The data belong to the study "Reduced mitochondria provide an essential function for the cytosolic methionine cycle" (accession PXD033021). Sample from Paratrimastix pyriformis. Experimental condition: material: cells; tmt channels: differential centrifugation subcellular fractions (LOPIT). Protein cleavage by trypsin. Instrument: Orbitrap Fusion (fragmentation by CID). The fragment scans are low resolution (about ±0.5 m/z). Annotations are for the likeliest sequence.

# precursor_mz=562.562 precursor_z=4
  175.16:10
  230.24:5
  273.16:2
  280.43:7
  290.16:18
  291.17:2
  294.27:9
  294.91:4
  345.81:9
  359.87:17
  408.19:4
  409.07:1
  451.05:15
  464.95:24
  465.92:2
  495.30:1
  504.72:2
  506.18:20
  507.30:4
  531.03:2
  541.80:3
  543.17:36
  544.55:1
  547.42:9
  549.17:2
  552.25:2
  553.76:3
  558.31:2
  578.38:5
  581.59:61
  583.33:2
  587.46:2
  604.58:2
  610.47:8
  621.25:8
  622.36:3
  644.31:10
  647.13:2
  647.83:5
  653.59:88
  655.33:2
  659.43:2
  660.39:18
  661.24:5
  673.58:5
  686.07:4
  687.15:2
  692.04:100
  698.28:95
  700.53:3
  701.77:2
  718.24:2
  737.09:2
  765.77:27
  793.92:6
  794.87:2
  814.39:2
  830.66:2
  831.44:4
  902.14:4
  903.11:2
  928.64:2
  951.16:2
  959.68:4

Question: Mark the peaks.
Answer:
175.16  y1
290.16  y2
506.18  y4
621.25  y5
547.42  y7^2+
660.39  y9^2+
765.77  y11^2+
587.46  b1
294.27  b1^2+
464.95  b4^2+
543.17  b8^3+
581.59  b9^3+
653.59  b11^3+
692.04  b12^3+
700.53  b2-H2O
359.87  b2^2+ or y6-H2O^2+
507.30  y4 13C
622.36  y5 13C

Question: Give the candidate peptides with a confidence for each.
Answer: (tmt)-K(tmt)MPLPEK(tmt)DDSEDR
Chance of being right: 99%
Runners-up: none found